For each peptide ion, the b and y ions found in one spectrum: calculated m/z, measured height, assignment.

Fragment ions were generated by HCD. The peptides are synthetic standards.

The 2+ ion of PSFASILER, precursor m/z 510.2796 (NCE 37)
(175.119, 29) y1
(185.092, 31) b2
(304.162, 5) y2
(332.160, 8) b3
(403.198, 2) b4
(417.246, 8) y3
(530.330, 10) y4
(617.362, 42) y5
(688.399, 62) y6
(835.467, 63) y7
(922.499, 100) y8

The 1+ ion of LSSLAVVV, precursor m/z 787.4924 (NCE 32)
(201.123, 40) b2
(217.155, 26) y2
(288.155, 60) b3
(316.223, 2) y3
(401.239, 19) b4
(472.277, 100) b5
(571.345, 81) b6
(670.413, 12) b7

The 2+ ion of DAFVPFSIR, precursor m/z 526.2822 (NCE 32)
(175.119, 4) y1
(187.071, 12) b2
(310.182, 15) y5^2+
(334.140, 35) b3
(375.235, 2) y3
(433.208, 2) b4
(522.303, 3) y4
(619.356, 100) y5
(718.425, 15) y6
(865.493, 7) y7

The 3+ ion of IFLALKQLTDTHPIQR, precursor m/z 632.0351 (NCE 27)
(175.119, 10) y1
(257.161, 4) y4^2+
(261.160, 50) b2
(303.178, 3) y2
(325.690, 9) y5^2+
(374.244, 17) b3
(376.214, 40) y6^2+
(416.262, 3) y3
(433.728, 3) y7^2+
(445.281, 16) b4
(484.251, 6) y8^2+
(513.314, 100) y4
(540.793, 5) y9^2+
(558.365, 6) b5
(604.823, 14) y10^2+
(650.373, 10) y5
(668.870, 36) y11^2+
(691.396, 13) b12^2+
(725.412, 30) y12^2+
(751.421, 6) y6
(760.931, 43) y13^2+
(814.519, 6) b7
(817.473, 71) y14^2+
(860.493, 1) b15^2+
(866.448, 8) y7
(891.007, 12) y15^2+
(927.603, 4) b8
(967.496, 9) y8
(1028.650, 2) b9
(1080.580, 5) y9
(1143.677, 12) b10
(1208.638, 6) y10
(1244.725, 6) b11

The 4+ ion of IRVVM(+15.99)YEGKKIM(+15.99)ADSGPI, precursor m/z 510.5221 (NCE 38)
(132.102, 10) y1
(229.155, 67) y2
(234.668, 6) b4^2+
(270.192, 13) b2
(308.186, 57) b5^2+
(369.261, 14) b3
(389.718, 6) b6^2+
(454.239, 7) b7^2+
(468.329, 74) b4
(517.951, 5) b13^3+
(556.293, 16) b14^3+
(585.304, 3) b15^3+
(604.311, 15) b16^3+
(610.845, 5) b10^2+
(615.365, 100) b5
(667.387, 8) b11^2+
(740.904, 7) b12^2+
(776.423, 10) b13^2+
(778.428, 41) b6
(833.936, 5) b14^2+
(907.471, 18) b7
(964.492, 7) b8
(1092.587, 5) b9

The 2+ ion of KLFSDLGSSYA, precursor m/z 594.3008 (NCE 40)
(242.186, 9) b2
(253.118, 80) y2
(381.213, 5) b7^2+
(389.255, 23) b3
(476.287, 15) b4
(591.314, 100) b5
(704.398, 32) b6
(761.419, 23) b7
(848.451, 15) b8
(935.483, 17) b9

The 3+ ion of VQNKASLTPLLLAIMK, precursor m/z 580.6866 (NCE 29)
(147.113, 9) y1
(228.134, 17) b2
(278.153, 9) y2
(342.177, 3) b3
(371.216, 3) b7^2+
(391.237, 5) y3
(421.740, 10) b8^2+
(449.793, 100) y8^2+
(462.274, 11) y4
(470.272, 7) b4
(500.317, 9) y9^2+
(526.809, 4) b10^2+
(541.309, 5) b5
(575.359, 23) y5
(628.341, 10) b6
(688.443, 41) y6
(741.425, 15) b7
(801.527, 21) y7
(842.473, 22) b8
(898.579, 87) y8
(999.627, 6) y9
(1052.610, 4) b10

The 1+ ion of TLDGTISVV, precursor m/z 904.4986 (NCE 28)
(215.139, 37) b2
(217.155, 16) y2
(330.166, 39) b3
(387.187, 66) b4
(417.271, 13) y4
(488.235, 100) b5
(601.319, 61) b6
(688.351, 34) b7
(787.420, 18) b8

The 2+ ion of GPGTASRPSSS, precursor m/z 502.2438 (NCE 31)
(106.050, 2) y1
(155.081, 41) b2
(193.082, 4) y2
(212.103, 22) b3
(313.151, 21) b4
(377.167, 14) y4
(384.188, 7) b5
(449.723, 6) b10^2+
(473.733, 46) y10^2+
(533.268, 9) y5
(620.300, 65) y6
(627.321, 14) b7
(691.337, 95) y7
(792.385, 33) y8
(811.406, 3) b9
(849.406, 100) y9

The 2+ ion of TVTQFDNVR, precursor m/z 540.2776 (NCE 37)
(175.119, 16) y1
(201.123, 36) b2
(274.187, 4) y2
(302.171, 3) b3
(388.230, 39) y3
(503.257, 21) y4
(650.326, 72) y5
(778.384, 27) y6
(879.432, 100) y7

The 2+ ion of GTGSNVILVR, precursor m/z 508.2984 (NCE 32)
(159.076, 21) b2
(175.119, 23) y1
(274.187, 16) y2
(303.130, 3) b4
(387.271, 50) y3
(417.173, 2) b5
(479.788, 1) y9^2+
(500.355, 100) y4
(516.241, 3) b6
(599.424, 34) y5
(713.467, 28) y6
(800.499, 15) y7
(857.520, 49) y8

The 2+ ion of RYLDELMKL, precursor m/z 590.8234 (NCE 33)
(132.102, 5) y1
(260.197, 36) y2
(391.237, 6) y3
(433.256, 2) b3
(504.321, 2) y4
(525.276, 1) b8^2+
(548.283, 30) b4
(633.364, 3) y5
(677.325, 60) b5
(790.409, 67) b6
(921.450, 100) b7
(1049.545, 6) b8

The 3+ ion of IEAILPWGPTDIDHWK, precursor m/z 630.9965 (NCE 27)
(147.113, 3) y1
(243.134, 34) b2
(314.171, 29) b3
(333.192, 4) y2
(427.255, 17) b4
(470.251, 4) y3
(506.248, 11) y8^2+
(534.759, 9) y9^2+
(540.339, 5) b5
(585.278, 3) y4
(627.799, 5) y10^2+
(676.325, 100) y11^2+
(698.362, 3) y5
(732.867, 33) y12^2+
(789.409, 3) y13^2+
(813.389, 3) y6
(824.928, 18) y14^2+
(889.449, 5) y15^2+
(914.437, 2) y7
(1011.489, 11) y8
(1068.511, 16) y9
(1254.590, 4) y10
(1351.643, 14) y11

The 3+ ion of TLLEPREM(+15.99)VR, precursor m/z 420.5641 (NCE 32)
(175.119, 16) y1
(215.139, 34) b2
(274.187, 3) y2
(402.213, 81) y6^2+
(421.223, 3) y3
(466.735, 11) y7^2+
(523.277, 100) y8^2+
(550.265, 2) y4
(579.819, 15) y9^2+